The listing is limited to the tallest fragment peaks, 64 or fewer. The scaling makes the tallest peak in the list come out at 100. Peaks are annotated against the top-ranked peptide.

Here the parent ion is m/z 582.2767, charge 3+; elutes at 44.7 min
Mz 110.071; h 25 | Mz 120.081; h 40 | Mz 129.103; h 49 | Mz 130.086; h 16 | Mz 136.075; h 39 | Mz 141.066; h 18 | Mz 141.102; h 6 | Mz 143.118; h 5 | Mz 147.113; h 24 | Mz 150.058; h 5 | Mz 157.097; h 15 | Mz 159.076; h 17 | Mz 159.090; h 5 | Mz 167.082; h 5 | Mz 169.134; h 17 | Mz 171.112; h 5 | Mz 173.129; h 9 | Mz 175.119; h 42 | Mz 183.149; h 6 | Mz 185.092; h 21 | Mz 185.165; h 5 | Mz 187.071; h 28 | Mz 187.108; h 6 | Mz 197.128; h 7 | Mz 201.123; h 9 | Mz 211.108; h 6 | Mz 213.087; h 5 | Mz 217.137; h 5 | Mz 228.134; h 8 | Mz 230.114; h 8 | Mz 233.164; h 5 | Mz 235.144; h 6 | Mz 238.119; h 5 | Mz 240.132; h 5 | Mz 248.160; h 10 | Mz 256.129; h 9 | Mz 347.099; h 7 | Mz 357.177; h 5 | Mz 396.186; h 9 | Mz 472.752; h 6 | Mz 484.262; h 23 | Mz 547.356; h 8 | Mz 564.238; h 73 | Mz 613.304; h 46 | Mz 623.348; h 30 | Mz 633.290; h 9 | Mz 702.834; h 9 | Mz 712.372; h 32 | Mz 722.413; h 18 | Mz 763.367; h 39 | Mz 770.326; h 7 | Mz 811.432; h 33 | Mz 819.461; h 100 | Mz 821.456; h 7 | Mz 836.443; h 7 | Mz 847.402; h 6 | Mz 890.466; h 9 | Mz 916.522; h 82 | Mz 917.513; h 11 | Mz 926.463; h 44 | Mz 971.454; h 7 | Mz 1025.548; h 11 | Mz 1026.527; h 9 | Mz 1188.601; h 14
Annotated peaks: imm H = 110.071, imm Y = 136.075, a_2 = 159.076, y_1 = 175.119, b_2 = 187.071, internal-PSA-H2O = 238.119, internal-PSA = 256.129, y_4 = 484.262, y_5 = 613.304, internal-PSAYVD = 633.290, y_6 = 712.372, y_7 = 811.432, y_8 = 926.463, y_9 = 1025.548, y_10 = 1188.601
Peptide: ADDPSAYVDVVETAHR
Conf.: confident
Competing matches: none found
Mods: none | Formula: C74H113N21O28 | Mass error: +1.1 ppm | Bond coverage: 9 of 15 | Source protein: Clathrin heavy chain (550716, A0A7M7RB98) | Location: 1131-1146 | Precursor neutral mass: 1743.808 Da | Residues the ladder does not order: A1-D2, D3-A6, T13-H15

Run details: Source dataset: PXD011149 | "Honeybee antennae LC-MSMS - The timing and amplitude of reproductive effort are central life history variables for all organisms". This sample is of Apis mellifera origin. Proteolysis: trypsin. Acquired on Q Exactive.